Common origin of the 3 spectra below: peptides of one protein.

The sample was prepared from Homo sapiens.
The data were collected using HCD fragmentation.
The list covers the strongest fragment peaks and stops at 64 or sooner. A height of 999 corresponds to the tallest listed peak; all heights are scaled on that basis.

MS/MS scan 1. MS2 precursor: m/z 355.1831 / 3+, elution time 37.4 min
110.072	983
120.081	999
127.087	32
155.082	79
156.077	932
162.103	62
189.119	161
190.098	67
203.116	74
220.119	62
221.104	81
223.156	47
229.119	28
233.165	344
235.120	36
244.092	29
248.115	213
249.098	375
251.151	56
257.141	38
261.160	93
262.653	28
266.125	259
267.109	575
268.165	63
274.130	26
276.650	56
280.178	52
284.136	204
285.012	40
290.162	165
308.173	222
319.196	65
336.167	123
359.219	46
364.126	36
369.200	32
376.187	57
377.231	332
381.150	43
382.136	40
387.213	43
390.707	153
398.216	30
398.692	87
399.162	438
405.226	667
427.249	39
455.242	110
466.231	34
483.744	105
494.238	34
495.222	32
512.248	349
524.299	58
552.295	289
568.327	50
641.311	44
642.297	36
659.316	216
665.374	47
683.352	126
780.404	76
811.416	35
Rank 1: PGLHFIDQH [99%]
Ion assignments: 110.072 imm. H; 120.081 imm. F; 127.087 a2; 155.082 b2; 156.077 y1; 203.116 b4++; 223.156 int. LH-CO; 229.119 int. ID; 233.165 int. FI-CO; 244.092 int. DQ; 248.115 y4-NH3++; 251.151 int. LH; 261.160 int. FI; 266.125 y2-H2O; 267.109 y2-NH3; 268.165 b3; 276.650 b5++; 284.136 y2; 308.173 int. GLH; 376.187 int. FID; 377.231 a4; 381.150 y3-H2O; 382.136 y3-NH3; 387.213 b4-H2O; 390.707 b7++; 398.692 y6++; 399.162 y3; 405.226 b4; 455.242 int. GLHF; 483.744 y8++; 494.238 y4-H2O; 495.222 y4-NH3; 512.248 y4; 524.299 a5; 552.295 b5; 641.311 y5-H2O; 659.316 y5; 665.374 b6; 780.404 b7

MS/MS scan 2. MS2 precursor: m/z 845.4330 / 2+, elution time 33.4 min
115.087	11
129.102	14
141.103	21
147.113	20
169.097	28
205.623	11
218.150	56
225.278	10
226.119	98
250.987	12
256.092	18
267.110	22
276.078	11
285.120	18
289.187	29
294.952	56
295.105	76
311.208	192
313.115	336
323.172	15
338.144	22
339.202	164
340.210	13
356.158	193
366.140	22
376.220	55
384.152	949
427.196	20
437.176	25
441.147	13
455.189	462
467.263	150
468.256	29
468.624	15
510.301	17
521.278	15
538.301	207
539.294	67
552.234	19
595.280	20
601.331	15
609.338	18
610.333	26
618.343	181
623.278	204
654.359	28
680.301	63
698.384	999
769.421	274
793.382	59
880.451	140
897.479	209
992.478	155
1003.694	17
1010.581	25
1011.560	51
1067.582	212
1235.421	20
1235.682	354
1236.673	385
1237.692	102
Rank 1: (pyro)-QGSGAAPAGIQAPPQSAAK [99%]
Ion assignments: 129.102 y1-H2O; 141.103 int. AP-CO; 147.113 y1; 169.097 int. AP; 218.150 y2; 226.119 int. PQ; 256.092 b3; 285.120 a4; 289.187 y3; 295.105 b4-H2O; 313.115 b4; 323.172 int. PPQ; 339.202 int. PAGI; 356.158 a5; 366.140 b5-H2O; 376.220 y4; 384.152 b5; 427.196 a6; 437.176 b6-H2O; 455.189 b6; 467.263 int. PAGIQ; 538.301 int. PAGIQA; 595.280 a8; 601.331 y6; 609.338 y13-H2O++; 618.343 y13++; 623.278 b8; 680.301 b9; 698.384 y7; 769.421 y8; 793.382 b10; 880.451 y9-NH3; 897.479 y9; 992.478 b12; 1067.582 y11; 1235.682 y13

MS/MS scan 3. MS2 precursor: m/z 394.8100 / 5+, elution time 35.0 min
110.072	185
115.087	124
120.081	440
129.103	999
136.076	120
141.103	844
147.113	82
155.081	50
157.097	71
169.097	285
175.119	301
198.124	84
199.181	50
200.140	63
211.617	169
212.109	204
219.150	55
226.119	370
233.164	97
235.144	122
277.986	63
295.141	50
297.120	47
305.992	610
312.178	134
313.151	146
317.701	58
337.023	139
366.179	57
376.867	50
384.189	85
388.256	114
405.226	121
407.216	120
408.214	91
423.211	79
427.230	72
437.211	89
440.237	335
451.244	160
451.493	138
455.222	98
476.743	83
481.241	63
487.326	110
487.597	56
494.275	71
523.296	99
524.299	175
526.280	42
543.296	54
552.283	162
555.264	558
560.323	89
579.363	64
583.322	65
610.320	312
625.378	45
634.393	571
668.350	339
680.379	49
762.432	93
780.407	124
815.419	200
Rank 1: APPQSAAKPGLHFIDQHR [90%]
Ion assignments: 110.072 imm. H; 120.081 imm. F; 141.103 a2; 155.081 int. PG; 169.097 b2; 175.119 y1; 198.124 int. PQ-CO; 200.140 int. AK; 212.109 y3-NH3++; 226.119 int. PQ; 295.141 int. PQS-H2O; 312.178 y2; 313.151 int. PQS; 384.189 int. PQSA; 405.226 int. PGLH; 407.216 y10+++; 408.214 y6++; 423.211 y3-NH3; 440.237 y3; 455.222 int. PQSAA; 476.743 y7++; 481.241 b5; 526.280 y14+++; 552.283 b6; 555.264 y4; 583.322 int. PQSAAK; 610.320 y10++; 668.350 y5; 780.407 y14-NH3++; 815.419 y6

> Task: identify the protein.
Apoptosis-associated speck-like protein containing a CARD (PYCARD, Q9ULZ3).

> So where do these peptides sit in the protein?
QGSGAAPAGIQAPPQSAAK (91-109), APPQSAAKPGLHFIDQHR (102-119), PGLHFIDQH (110-118).

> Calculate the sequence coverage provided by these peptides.
Sequence coverage: 29/195 residues, 15%.